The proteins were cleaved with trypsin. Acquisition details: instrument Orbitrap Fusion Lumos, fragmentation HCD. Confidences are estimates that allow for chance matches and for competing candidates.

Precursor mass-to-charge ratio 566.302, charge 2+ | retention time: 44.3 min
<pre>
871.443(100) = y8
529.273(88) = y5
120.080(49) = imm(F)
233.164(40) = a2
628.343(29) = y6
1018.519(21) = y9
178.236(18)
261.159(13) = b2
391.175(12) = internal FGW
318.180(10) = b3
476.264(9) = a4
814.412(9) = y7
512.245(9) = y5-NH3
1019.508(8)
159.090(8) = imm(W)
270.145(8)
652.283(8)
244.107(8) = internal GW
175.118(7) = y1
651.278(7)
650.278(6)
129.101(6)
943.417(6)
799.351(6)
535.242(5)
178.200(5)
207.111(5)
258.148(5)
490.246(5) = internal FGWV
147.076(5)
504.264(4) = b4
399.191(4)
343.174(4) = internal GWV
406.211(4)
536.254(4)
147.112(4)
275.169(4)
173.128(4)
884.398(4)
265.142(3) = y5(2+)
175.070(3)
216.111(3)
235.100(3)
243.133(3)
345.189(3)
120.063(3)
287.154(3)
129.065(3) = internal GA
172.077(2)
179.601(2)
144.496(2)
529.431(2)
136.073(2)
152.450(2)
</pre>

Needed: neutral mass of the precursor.
Result 1130.589 Da; calc: (m/z − 1.00728) × 2.

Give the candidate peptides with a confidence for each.
* IFGWVPGAER (secure)

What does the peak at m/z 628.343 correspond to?
You are looking at y6 at m/z 628.343, which corresponds to the last 6 residues (VPGAER), charge 1+.